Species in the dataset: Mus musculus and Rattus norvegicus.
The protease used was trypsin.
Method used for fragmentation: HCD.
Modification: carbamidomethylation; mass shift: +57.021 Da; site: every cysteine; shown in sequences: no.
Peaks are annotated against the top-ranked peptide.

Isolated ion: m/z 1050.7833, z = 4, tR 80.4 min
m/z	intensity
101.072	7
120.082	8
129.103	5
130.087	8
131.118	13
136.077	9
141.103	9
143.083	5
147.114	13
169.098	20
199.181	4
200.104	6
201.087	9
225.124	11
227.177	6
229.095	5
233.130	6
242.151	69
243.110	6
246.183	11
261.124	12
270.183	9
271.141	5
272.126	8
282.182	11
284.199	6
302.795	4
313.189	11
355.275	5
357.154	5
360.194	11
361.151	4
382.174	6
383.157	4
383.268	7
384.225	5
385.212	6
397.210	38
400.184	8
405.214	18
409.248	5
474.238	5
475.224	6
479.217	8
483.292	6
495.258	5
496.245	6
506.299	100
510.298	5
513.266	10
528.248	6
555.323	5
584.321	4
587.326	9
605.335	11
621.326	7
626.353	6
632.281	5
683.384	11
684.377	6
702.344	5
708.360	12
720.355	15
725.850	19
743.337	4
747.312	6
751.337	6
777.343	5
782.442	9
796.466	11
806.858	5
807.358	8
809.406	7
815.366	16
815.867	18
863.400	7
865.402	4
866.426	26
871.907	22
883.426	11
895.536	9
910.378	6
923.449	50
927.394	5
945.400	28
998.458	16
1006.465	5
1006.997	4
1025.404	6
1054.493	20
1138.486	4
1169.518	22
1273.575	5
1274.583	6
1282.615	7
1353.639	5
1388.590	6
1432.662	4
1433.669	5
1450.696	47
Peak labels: 101.072 (immonium Q); 120.082 (immonium F); 129.103 (y1-H2O); 130.087 (y1-NH3); 136.077 (immonium Y); 141.103 (internal-PA-CO); 143.083 (internal-AA); 147.114 (y1); 169.098 (internal-PA); 199.181 (internal-LL-CO); 200.104 (internal-QA); 201.087 (internal-AE); 225.124 (b2-NH3); 227.177 (internal-LL); 229.095 (internal-NN); 233.130 (internal-PY-CO); 242.151 (b2); 243.110 (internal-QN); 246.183 (y2); 261.124 (internal-PY); 270.183 (internal-LVG); 271.141 (internal-QAA); 272.126 (internal-AAE); 282.182 (internal-LPA); 284.199 (internal-GII); 313.189 (internal-IQA); 357.154 (internal-QNN); 360.194 (internal-PYV); 383.268 (internal-LLVG); 384.225 (internal-IQAA); 385.212 (internal-AAEL); 397.210 (internal-PALD); 400.184 (internal-QAAE); 405.214 (b3); 409.248 (y3); 474.238 (b4-H2O); 475.224 (b4-NH3); 479.217 (internal-YSLD); 506.299 (y4); 528.248 (internal-PALDM); 587.326 (b5-H2O); 605.335 (b5); 621.326 (y5); 702.344 (b6-H2O); 708.360 (y6); 720.355 (b6); 725.850 (y14²⁺); 809.406 (y7); 866.426 (y8); 883.426 (b7); 923.449 (y9); 998.458 (b8); 1054.493 (y10); 1169.518 (y11); 1273.575 (b10); 1274.583 (b10 13C); 1282.615 (y12); 1353.639 (y13); 1433.669 (y14-NH3); 1450.696 (y14)
Peptide call: LQYSLDYDFQNNQLLVGIIQAAELPALDMGGTSDPYVK, near certain
Mass error: +6.4 ppm; Intensity explained: 73%; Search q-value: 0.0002; Observed mass: 4199.104 Da; Residues whose order the peaks leave open: L1-Q2, S4-L5, F9-Q10, N11-L24